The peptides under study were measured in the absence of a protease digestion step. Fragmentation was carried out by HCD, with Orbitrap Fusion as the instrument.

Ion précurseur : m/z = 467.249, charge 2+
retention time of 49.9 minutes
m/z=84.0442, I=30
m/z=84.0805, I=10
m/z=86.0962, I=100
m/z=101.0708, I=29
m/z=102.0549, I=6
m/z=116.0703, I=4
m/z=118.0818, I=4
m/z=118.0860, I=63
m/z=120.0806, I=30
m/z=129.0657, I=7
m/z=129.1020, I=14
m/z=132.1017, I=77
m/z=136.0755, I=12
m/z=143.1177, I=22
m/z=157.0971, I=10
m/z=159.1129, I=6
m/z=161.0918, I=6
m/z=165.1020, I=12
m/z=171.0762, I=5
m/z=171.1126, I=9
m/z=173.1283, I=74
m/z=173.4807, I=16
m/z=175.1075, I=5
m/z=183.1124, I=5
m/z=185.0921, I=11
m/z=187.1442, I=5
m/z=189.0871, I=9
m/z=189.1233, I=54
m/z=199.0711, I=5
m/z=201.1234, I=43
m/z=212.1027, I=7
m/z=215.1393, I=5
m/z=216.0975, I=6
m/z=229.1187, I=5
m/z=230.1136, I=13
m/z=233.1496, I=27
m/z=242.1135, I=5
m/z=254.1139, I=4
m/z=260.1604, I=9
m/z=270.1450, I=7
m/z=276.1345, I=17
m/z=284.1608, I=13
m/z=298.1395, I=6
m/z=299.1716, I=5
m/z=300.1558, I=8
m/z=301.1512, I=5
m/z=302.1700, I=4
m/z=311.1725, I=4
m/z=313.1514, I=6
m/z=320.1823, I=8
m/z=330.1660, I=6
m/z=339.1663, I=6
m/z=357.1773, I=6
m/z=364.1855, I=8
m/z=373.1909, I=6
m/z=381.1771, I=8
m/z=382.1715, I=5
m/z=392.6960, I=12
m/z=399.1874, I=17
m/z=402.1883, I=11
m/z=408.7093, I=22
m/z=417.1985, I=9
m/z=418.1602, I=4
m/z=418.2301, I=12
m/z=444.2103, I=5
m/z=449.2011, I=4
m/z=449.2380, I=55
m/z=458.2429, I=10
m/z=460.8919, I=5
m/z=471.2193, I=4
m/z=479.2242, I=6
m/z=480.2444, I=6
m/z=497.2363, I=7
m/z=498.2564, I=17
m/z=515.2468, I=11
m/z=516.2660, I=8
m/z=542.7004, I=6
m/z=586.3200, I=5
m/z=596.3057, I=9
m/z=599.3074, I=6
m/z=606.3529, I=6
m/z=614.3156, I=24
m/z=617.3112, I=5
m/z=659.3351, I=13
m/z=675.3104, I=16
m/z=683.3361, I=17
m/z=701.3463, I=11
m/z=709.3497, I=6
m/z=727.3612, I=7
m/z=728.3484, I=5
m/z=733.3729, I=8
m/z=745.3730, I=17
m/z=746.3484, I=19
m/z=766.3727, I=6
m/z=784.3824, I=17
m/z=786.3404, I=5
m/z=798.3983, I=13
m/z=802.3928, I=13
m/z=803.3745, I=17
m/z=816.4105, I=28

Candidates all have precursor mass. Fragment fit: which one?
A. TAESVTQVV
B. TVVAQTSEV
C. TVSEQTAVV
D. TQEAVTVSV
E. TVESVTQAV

E (TVESVTQAV).

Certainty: 99%
Peak assignments:
84.0442 imm E-H2O
101.0708 imm Q
102.0549 imm E
118.0860 y1+
171.1126 y2-H2O+
173.1283 a2+
183.1124 b2-H2O+
189.1233 y2+
201.1234 b2+
299.1716 y3-H2O+
300.1558 y3-NH3+
301.1512 internal TQA
302.1700 a3+
330.1660 b3+
399.1874 b4-H2O+
417.1985 b4+
418.2301 y4+
458.2429 precursor-H2O++
498.2564 b5-H2O+
516.2660 b5+
586.3200 y6-H2O+
599.3074 b6-H2O+
617.3112 b6+
727.3612 b7-H2O+
728.3484 b7-NH3+
733.3729 y7+
745.3730 b7+
798.3983 b8-H2O+
816.4105 b8+